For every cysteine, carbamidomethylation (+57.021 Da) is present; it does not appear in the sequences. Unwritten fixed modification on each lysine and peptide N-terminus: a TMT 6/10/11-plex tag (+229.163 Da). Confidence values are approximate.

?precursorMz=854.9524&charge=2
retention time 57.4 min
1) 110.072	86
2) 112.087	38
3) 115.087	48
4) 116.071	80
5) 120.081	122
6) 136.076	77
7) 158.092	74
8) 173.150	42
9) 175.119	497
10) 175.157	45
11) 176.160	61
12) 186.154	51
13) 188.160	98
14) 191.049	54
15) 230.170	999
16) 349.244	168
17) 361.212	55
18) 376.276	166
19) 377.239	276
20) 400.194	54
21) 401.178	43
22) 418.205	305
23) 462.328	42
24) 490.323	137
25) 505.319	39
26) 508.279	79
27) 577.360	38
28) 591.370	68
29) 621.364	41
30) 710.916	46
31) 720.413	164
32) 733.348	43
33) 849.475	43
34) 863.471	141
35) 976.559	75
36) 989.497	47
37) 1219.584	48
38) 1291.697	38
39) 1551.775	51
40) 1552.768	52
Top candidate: FLTEE[Methyl]LSLDQDR
ID confidence: 0.90
Formula: C72[13C]4H122N17[15N]O26 | Monoisotopic mass: 1707.8882 Da | Share of listed intensity explained: 73% | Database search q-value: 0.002 | Observed mass: 1707.890 Da | Residues the ladder does not order: S7-D9, Q10-D11
Marked peaks: 112.087 (immonium R-17); 120.081 (immonium F); 158.092 (y(1)-17); 175.119 (y(1)); 230.170 (intact tag); 349.244 (a(1)); 377.239 (b(1)); 400.194 (y(3)-18); 401.178 (y(3)-17); 418.205 (y(3)); 462.328 (a(2)); 490.323 (b(2)); 591.370 (b(3)); 720.413 (b(4)); 733.348 (y(6)); 863.471 (b(5)); 976.559 (b(6)); 989.497 (y(8)); 1219.584 (y(10)); 1291.697 (b(9))

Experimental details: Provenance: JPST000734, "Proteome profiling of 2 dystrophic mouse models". Material from Mus musculus was analysed. Recorded for this sample: strain: C57BL/6 background; material: tibialis anterior muscle; health: mixed: healthy and Duchenne muscular dystrophy models; multiplexed genotypes: wild type, mdx, mdx52 (3 mice each); fraction: IEF fraction 18. Protein digestion was performed with trypsin. Instrument: Q Exactive; fragmentation: HCD.